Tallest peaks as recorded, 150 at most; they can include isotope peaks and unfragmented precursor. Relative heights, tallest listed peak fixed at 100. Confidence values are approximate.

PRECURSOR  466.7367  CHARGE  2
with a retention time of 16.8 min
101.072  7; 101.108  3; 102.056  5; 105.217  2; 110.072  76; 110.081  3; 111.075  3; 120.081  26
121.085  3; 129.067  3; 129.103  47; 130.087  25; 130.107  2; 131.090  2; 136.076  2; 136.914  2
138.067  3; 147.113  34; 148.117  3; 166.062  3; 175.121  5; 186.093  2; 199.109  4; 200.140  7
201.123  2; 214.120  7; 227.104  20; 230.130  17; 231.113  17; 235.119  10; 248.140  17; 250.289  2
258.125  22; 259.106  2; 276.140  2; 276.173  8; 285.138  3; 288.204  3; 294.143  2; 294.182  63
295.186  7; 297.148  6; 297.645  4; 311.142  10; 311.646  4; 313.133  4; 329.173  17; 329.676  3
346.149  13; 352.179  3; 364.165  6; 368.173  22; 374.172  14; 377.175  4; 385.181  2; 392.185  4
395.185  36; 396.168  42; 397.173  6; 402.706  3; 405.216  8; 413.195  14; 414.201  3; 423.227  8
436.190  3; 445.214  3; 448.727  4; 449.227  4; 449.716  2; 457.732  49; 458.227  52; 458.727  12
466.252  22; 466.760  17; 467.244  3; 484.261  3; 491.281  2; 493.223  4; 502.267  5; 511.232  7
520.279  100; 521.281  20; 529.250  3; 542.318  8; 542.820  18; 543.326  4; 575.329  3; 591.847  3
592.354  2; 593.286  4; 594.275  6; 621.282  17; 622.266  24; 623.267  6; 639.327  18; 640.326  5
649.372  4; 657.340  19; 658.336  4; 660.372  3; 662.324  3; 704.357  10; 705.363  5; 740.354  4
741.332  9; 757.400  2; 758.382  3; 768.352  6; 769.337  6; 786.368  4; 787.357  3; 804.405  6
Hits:
  QFHPEFK (very strong, 99%)
Error: +3.9 ppm
Intensity explained: 75%
Backbone bonds with an ion: 6 of 6
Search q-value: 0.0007
Specificity: one end was not made by the enzyme
Order not fixed by the main ion series: none
What each peak is: 101.072 is a(1), 101.108 is Imm-K, 102.056 is Imm-E, 110.072 is Imm-H, 111.075 is Imm-H isotope, 120.081 is Imm-F, 121.085 is Imm-F isotope, 129.103 is y(1)-H2O, 130.087 is y(1)-NH3, 130.107 is y(1)-H2O isotope, 131.090 is y(1)-NH3 isotope, 147.113 is y(1), 148.117 is y(1) isotope, 199.109 is int(PE-CO), 227.104 is int(PE), 235.119 is int(HP), 248.140 is a(2), 258.125 is b(2)-H2O, 259.106 is b(2)-NH3, 276.140 is b(2), 276.173 is y(2)-H2O, 285.138 is int(FH), 294.182 is y(2), 295.186 is y(2) isotope, 311.142 is b(5)-H2O 2+, 311.646 is b(5)-H2O 2+ isotope, 329.173 is y(5) 2+, 329.676 is y(5) 2+ isotope, 364.165 is int(HPE), 374.172 is int(PEF), 395.185 is b(3)-H2O, 396.168 is b(3)-NH3, 397.173 is b(3)-NH3 isotope, 402.706 is y(6) 2+, 405.216 is y(3)-H2O, 413.195 is b(3), 414.201 is b(3) isotope, 423.227 is y(3), 457.732 is p-H2O 2+, 458.227 is p-NH3 2+, 458.727 is p-NH3 2+ isotope, 493.223 is b(4)-NH3, 502.267 is y(4)-H2O, 511.232 is int(FHPE), 520.279 is y(4), 521.281 is y(4) isotope, 621.282 is b(5)-H2O, 622.266 is b(5)-NH3, 623.267 is b(5)-NH3 isotope, 639.327 is y(5)-H2O, 640.326 is y(5)-H2O isotope, 657.340 is y(5), 768.352 is b(6)-H2O, 769.337 is b(6)-NH3, 786.368 is b(6), 804.405 is y(6)

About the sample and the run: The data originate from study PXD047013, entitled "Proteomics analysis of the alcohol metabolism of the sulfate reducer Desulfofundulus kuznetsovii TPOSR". Sample species: Desulfofundulus sp. TPOSR. Sample details: strain: TPOSR (DSM 110707); genome: GCF_011393055.1; material: cells; treatment: lactate (20 mM) as electron donor; time: mid-exponential phase. The proteins had been digested by trypsin. Instrument = Orbitrap Exploris 480; fragmentation = HCD.